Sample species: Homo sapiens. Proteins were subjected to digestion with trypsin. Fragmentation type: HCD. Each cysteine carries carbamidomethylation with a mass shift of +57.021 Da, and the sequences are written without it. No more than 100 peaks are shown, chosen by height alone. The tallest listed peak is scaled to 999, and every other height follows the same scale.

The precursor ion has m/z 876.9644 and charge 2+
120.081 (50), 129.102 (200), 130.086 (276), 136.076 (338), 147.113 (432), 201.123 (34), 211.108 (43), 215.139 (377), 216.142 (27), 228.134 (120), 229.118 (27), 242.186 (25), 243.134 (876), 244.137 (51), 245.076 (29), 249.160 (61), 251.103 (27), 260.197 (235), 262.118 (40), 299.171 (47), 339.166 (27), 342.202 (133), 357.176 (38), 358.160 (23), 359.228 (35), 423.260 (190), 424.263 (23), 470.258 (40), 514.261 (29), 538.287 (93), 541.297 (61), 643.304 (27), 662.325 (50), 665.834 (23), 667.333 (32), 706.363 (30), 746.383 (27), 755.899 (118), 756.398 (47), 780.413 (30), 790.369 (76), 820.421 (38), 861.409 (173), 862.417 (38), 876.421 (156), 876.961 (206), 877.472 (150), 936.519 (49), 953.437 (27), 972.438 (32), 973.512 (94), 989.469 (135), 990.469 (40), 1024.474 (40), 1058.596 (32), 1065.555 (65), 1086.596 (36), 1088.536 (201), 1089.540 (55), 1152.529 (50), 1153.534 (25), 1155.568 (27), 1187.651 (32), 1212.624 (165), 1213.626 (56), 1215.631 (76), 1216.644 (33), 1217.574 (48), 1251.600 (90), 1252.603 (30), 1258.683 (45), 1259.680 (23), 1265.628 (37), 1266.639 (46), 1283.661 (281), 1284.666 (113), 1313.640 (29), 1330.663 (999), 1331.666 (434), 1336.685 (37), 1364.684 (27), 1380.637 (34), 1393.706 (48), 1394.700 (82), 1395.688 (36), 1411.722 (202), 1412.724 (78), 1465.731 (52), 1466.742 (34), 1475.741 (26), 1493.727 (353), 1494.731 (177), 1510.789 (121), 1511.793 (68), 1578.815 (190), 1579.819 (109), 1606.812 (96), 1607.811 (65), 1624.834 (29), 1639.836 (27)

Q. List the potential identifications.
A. LEVQAFERIEDYIK
Match probability: 0.99

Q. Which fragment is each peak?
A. {"147.113": "y1", "260.197": "y2", "423.260": "y3", "538.287": "y4", "667.333": "y5", "780.413": "y6", "936.519": "y7", "1065.555": "y8", "1212.624": "y9", "1283.661": "y10", "1411.722": "y11", "706.363": "y11^2", "1510.789": "y12", "755.899": "y12^2", "1639.836": "y13", "820.421": "y13^2", "243.134": "b2", "342.202": "b3", "470.258": "b4", "541.297": "b5", "973.512": "b8", "1086.596": "b9", "1215.631": "b10", "1330.663": "b11", "665.834": "b11^2", "1493.727": "b12", "1606.812": "b13", "129.102": "y1-18", "130.086": "y1-17", "242.186": "y2-18", "1266.639": "y10-17", "1393.706": "y11-18", "1394.700": "y11-17", "1313.640": "b11-17", "215.139": "a2", "1058.596": "a9", "1465.731": "a12", "1578.815": "a13", "876.961": "p^2", "201.123": "internal EV-28", "211.108": "internal EV-18", "228.134": "internal VQ", "229.118": "internal EV", "245.076": "internal ED", "299.171": "internal VQA", "339.166": "internal EVQ-18", "357.176": "internal EVQ", "358.160": "internal IED", "514.261": "internal RIED", "120.081": "immonium F", "136.076": "immonium Y", "216.142": "a2 isotope", "244.137": "b2 isotope", "424.263": "y3 isotope", "756.398": "y12^2 isotope", "1213.626": "y9 isotope", "1216.644": "b10 isotope", "1284.666": "y10 isotope", "1331.666": "b11 isotope", "1412.724": "y11 isotope", "1466.742": "a12 isotope", "1494.731": "b12 isotope", "1511.793": "y12 isotope", "1579.819": "a13 isotope", "1607.811": "b13 isotope"}

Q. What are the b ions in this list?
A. b2, b3, b4, b5, b8, b9, b10, b11, b12 and b13.